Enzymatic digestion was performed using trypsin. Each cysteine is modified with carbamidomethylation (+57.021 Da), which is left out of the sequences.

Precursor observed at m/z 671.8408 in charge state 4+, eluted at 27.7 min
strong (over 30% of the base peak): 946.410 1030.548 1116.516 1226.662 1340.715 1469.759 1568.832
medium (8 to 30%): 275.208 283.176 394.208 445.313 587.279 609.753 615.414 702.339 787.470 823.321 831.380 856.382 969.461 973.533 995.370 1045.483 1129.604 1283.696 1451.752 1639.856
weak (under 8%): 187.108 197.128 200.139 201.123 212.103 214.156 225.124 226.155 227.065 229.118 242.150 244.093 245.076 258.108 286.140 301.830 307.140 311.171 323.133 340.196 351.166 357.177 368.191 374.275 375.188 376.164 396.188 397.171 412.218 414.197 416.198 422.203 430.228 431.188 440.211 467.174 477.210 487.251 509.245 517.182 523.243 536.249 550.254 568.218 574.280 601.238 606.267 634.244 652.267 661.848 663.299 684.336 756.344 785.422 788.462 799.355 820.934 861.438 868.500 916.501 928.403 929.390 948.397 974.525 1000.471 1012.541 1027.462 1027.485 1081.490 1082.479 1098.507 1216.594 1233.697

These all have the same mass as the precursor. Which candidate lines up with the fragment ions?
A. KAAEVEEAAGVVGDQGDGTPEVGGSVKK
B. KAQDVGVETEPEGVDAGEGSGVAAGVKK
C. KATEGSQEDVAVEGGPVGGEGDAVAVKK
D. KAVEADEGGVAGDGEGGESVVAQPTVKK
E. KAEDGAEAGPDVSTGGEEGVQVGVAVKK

KATEGSQEDVAVEGGPVGGEGDAVAVKK, option C. The counts of b and y ions that match are 3 for A, 3 for B, 26 for C, 3 for D and 4 for E.

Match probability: 99%
Fragment matches: 275.208 y2, 374.275 y3, 445.313 y4, 615.414 y6, 787.470 y8, 916.501 y9, 973.533 y10, 1030.548 y11, 1129.604 y12, 1226.662 y13, 1283.696 y14, 1340.715 y15, 1469.759 y16, 1568.832 y17, 1639.856 y18, 200.139 b2, 430.228 b4, 487.251 b5, 574.280 b6, 702.339 b7, 831.380 b8, 416.198 b8++, 946.410 b9, 1045.483 b10, 523.243 b10++, 1116.516 b11, 1012.541 y11-H2O, 661.848 y15-H2O++, 1451.752 y16-H2O, 283.176 b3-H2O, 412.218 b4-H2O, 684.336 b7-H2O, 928.403 b9-H2O, 929.390 b9-NH3, 1027.462 b10-H2O, 1098.507 b11-H2O, 550.254 b11-NH3++, 197.128 int(PV), 201.123 int(VE-CO), 212.103 int(GGP), 227.065 int(ED-H2O), 229.118 int(VE), 242.150 int(AVA), 244.093 int(EGG), 245.076 int(ED), 258.108 int(QE), 286.140 int(DVA), 311.171 int(GGPV), 357.177 int(AVEG), 440.211 int(PVGGE)